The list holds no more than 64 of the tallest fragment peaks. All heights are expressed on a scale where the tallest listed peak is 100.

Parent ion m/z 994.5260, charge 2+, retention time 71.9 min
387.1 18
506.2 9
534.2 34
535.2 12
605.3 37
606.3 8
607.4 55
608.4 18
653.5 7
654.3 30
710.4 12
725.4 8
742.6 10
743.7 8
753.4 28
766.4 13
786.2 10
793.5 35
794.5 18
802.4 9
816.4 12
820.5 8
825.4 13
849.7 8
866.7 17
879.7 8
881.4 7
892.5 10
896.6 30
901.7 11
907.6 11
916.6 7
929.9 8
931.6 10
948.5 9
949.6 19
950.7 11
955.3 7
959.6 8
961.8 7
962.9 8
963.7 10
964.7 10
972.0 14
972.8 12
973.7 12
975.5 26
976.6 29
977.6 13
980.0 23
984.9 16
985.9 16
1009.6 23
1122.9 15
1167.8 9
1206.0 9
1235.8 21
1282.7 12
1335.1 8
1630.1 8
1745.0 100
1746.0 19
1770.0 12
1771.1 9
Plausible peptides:
- [Gln->pyro-Glu]-QALDQDVLILADTHLDPK: high, 99%
Modified residues: cyclisation to pyroglutamate on the N-terminus; Chemical formula: C88H142N22O30; Calculated monoisotopic mass: 1987.0262 Da; Explained intensity: 28%; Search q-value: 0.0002; Protein match: AAA family ATPase (BAE27_00420, A0A1E7YRG4); Taxon: Acidithiobacillus caldus; Measured neutral mass: 1987.037 Da
Peak annotations: 1745.0 = b16, 896.6 = y8, 654.3 = b6, 753.4 = b7, 1009.6 = y9, 1235.8 = y11, 1746.0 = b16 iso1, 825.4 = y7, 710.4 = y6, 725.4 = a7 or y13^2+, 1630.1 = b15

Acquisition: The specimen is from Acidithiobacillus caldus. Conditions of this sample: strain: DSM 8584; genome: GCF_000175575.2; setting: axenic continuous culture, 38 °C; medium: Mackintosh basal salt medium with 5 mM potassium tetrathionate, pH 2.0. Proteins were cut into peptides with trypsin. Note that the data were acquired on LTQ Orbitrap Elite with CID fragmentation. Fragment m/z values are accurate only to about 0.5.